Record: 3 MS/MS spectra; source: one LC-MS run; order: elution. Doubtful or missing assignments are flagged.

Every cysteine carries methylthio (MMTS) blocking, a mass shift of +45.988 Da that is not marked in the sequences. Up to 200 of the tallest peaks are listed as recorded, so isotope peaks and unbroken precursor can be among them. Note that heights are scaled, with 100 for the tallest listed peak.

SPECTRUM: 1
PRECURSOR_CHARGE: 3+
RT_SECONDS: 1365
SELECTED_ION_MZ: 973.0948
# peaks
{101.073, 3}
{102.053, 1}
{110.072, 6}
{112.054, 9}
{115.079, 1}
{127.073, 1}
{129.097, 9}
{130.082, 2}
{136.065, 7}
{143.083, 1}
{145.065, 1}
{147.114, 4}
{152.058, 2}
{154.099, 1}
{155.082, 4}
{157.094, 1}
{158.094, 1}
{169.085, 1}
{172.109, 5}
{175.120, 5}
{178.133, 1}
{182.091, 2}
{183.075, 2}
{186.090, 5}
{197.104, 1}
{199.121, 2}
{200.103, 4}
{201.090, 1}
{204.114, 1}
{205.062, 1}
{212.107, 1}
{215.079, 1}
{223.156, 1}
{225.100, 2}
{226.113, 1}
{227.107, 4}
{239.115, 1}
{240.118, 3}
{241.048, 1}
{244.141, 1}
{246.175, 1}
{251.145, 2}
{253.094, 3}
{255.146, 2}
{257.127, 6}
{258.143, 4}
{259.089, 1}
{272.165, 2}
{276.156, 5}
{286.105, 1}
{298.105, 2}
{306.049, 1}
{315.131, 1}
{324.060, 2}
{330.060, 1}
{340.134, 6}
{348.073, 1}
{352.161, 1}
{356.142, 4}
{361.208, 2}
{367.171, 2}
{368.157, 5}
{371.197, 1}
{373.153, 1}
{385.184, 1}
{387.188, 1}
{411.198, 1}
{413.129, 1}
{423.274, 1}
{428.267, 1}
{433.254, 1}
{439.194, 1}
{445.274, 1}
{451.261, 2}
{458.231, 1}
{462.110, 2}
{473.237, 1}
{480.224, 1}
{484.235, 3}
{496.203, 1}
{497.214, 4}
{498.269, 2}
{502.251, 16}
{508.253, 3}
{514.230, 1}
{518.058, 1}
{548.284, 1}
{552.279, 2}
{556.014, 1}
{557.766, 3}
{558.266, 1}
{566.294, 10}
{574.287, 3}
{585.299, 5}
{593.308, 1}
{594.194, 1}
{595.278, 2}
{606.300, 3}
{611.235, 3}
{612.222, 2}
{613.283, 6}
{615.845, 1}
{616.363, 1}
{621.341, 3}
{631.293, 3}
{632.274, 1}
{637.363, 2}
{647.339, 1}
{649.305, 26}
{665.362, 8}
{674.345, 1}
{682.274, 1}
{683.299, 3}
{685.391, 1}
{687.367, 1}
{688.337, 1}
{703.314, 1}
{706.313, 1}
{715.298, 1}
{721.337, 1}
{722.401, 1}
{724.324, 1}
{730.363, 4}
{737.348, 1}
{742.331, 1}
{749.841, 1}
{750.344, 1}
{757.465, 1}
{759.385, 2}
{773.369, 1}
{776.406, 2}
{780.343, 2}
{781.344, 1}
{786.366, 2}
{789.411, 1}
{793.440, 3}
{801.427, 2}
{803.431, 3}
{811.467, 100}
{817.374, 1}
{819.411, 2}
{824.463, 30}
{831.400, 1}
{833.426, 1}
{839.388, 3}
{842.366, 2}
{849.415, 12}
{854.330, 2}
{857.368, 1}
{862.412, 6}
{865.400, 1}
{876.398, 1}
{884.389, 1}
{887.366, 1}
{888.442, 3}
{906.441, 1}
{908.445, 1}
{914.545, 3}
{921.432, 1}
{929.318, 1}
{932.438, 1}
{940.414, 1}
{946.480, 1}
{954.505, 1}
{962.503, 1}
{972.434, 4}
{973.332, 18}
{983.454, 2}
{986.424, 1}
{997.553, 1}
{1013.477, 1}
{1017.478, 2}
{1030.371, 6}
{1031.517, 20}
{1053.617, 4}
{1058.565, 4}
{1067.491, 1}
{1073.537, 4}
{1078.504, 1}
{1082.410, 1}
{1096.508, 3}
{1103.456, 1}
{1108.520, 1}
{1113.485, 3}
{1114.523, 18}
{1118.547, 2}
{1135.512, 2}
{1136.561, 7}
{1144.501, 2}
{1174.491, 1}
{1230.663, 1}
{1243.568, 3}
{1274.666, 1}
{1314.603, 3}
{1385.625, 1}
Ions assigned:
y_1 +K	147.114
y_2 +E	276.156
y_4 +PE	502.251
y_5 +E	631.293
y_6 +K	759.385
y_7 +E	888.442
y_8 +E	1017.478
y_9 +P	1114.523
y_9 2+	557.766
y_10 +E	1243.568
y_11 +A	1314.603
y_12 +A	1385.625
y_21 2+	1144.501
b_2 +QA	200.103
b_3 +G	257.127
b_4 +Q	385.184
b_5 +E	514.230
y_2-H2O	258.143
y_3-H2O	387.188
y_4-H2O	484.235
y_5-H2O	613.283
y_6-H2O 2+	371.197
y_9-H2O	1096.508
y_21-H2O 2+	1135.512
b_2-H2O	182.091
b_2-NH3	183.075
b_3-H2O	239.115
b_4-H2O	367.171
b_4-NH3	368.157
b_6-H2O	611.235
b_6-NH3	612.222
b_7-H2O	682.274
b_9-H2O	854.330
b_11-H2O	1082.410
a_2	172.109
internal GQE	315.131
internal EPE	356.142
y_9 2+ 13C	558.266
Best hit: QAGQEDAGDNNKDSTAAEPEEKEPEEK picked at isotope +1 55%; alternatively QAGQEDAGDTNKESTAAEPEEKEPEEK 35%

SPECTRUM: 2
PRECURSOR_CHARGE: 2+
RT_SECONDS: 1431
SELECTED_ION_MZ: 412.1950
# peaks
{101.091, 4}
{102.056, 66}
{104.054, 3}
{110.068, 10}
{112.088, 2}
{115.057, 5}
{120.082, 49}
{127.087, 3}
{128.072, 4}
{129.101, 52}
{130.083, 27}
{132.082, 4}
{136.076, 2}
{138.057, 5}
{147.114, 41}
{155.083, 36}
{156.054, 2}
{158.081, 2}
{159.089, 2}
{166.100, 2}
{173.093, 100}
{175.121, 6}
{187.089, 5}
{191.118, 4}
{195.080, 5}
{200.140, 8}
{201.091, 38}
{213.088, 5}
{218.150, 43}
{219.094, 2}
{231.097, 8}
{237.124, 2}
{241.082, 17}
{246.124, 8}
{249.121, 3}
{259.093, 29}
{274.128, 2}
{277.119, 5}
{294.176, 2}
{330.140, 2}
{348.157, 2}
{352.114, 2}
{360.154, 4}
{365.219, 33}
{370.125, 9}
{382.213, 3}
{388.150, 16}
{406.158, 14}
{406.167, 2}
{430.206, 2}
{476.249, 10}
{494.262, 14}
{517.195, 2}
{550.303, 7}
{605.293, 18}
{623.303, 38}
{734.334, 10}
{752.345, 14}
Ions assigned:
y_1 +K	147.114
y_2 +A	218.150
y_3 +F	365.219
y_4 +E	494.262
y_5 +E	623.303
y_6 +E	752.345
y_1-H2O	129.101
y_2-H2O	200.140
y_4-H2O	476.249
y_5-H2O	605.293
y_6-H2O	734.334
a_2	173.093
internal EE-CO	231.097
internal EE-H2O	241.082
internal EE	259.093
internal EF	277.119
internal EFA	348.157
internal EEF-H2O	388.150
internal EEF	406.158
immonium E	102.056
immonium F	120.082
Best hit: AEEEFAK 98%
Chemical formula: C36H54N8O14
Monoisotopic mass: 822.3759 Da
Precursor error: -0.6 ppm
Bonds covered: 6 of 6
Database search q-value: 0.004
Order not shown by the fragments: none

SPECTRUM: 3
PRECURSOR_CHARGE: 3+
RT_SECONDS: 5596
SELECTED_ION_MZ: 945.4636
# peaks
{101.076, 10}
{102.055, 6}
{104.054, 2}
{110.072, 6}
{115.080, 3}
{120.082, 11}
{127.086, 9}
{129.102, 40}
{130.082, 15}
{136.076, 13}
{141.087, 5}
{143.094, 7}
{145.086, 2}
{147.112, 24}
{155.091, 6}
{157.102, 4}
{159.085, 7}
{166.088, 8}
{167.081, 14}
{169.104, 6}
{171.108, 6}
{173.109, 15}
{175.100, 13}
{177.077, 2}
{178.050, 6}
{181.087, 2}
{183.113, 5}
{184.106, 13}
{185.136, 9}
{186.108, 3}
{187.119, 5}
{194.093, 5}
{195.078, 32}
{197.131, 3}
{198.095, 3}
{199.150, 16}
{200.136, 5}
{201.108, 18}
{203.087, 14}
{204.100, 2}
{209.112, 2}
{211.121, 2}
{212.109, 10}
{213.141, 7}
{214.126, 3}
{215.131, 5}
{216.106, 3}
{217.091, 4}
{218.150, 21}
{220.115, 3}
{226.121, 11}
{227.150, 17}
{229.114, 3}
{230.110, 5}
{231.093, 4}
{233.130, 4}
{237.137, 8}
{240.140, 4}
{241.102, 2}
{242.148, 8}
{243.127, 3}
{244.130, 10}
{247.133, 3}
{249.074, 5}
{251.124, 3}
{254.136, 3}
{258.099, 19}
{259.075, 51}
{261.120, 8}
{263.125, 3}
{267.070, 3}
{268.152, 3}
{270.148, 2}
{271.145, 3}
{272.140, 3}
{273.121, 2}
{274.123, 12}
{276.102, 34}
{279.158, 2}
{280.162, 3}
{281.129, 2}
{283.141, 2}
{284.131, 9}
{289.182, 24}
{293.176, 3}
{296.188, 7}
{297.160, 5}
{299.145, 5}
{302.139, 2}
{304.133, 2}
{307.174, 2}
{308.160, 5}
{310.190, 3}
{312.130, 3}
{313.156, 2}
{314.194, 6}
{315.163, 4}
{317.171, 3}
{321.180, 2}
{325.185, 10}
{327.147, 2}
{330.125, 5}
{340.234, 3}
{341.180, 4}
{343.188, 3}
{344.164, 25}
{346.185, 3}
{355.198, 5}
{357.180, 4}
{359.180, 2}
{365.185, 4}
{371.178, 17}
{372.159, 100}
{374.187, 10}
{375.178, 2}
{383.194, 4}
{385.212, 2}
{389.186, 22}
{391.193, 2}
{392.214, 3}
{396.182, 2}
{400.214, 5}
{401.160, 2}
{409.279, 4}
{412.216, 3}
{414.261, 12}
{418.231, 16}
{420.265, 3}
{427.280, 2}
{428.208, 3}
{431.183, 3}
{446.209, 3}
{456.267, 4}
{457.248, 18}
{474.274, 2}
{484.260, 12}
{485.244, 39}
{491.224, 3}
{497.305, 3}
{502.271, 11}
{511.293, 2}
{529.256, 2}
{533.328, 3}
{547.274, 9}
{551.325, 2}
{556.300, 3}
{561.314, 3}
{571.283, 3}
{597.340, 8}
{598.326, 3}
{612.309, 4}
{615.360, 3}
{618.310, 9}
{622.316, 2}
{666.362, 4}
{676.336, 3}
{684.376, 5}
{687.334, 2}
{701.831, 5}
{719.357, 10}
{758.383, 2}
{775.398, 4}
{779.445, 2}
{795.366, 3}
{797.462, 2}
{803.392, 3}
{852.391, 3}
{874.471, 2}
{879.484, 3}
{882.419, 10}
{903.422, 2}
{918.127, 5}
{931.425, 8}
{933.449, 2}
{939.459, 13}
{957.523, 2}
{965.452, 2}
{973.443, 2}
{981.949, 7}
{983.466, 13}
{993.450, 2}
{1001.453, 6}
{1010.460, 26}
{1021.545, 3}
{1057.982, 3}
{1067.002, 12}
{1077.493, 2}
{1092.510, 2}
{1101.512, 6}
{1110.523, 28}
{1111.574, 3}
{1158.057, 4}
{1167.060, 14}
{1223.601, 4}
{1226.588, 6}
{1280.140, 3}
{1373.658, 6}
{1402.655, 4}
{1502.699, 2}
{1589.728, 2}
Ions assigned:
y_1 +K	147.112
y_2 +A	218.150
y_4 +EA	418.231
y_5 +E	547.274
y_6 +A	618.310
y_7 +T	719.357
y_8 +Y	882.419
y_9 +T	983.466
y_11 +DK	1226.588
y_12 +F	1373.658
y_12 2+	687.334
y_13 +E	1502.699
y_14 +S	1589.728
y_14 2+	795.366
y_15 2+ +N	852.391
y_17 2+ +GT	931.425
y_18 2+ +T	981.949
y_19 2+ +G	1010.460
y_20 2+ +L	1067.002
y_21 2+ +S	1110.523
y_22 2+ +L	1167.060
y_23 2+ +L	1223.601
y_24 2+ +L	1280.140
b_2 +QM[Oxidation]	276.102
b_3 +L	389.186
b_4 +L	502.271
y_1-H2O	129.102
y_4-H2O	400.214
y_4-NH3 2+	201.108
y_5-H2O	529.256
y_9-H2O	965.452
y_18-NH3 2+	973.443
y_19-H2O 2+	1001.453
y_21-H2O 2+	1101.512
y_22-H2O 2+	1158.057
b_2-NH3	259.075
b_3-CH4SO	325.185
b_3-H2O	371.178
b_3-NH3	372.159
b_4-H2O	484.260
b_4-NH3	485.244
b_5-H2O	597.340
b_5-NH3	598.326
b_6-H2O	684.376
b_7-H2O	797.462
a_4	474.274
precursor-H2O 3+	939.459
internal DK	244.130
internal GTN	273.121
immonium E	102.055
immonium M	104.054
immonium F	120.082
immonium Y	136.076
Best hit: QM[Oxidation]LLLSLGTGTNSEFDKTYTAEEAAK 99%
Chemical formula: C122H196N30O45S
Monoisotopic mass: 2833.3692 Da
Precursor error: -0.1 ppm
Bonds covered: 21 of 25
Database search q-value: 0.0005
Order not shown by the fragments: Q1-M2, G10-T11, D16-K17, E23-A24

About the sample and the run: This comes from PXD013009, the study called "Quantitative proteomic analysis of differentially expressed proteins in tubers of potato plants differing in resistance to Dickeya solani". The sample derives from Solanum tuberosum. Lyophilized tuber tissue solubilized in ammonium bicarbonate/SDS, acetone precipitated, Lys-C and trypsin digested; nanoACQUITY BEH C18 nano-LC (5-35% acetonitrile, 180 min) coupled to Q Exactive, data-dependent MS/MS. Recorded for this sample: material: tuber tissue. Digested with trypsin. The mass spectrometer used for acquisition was Q Exactive.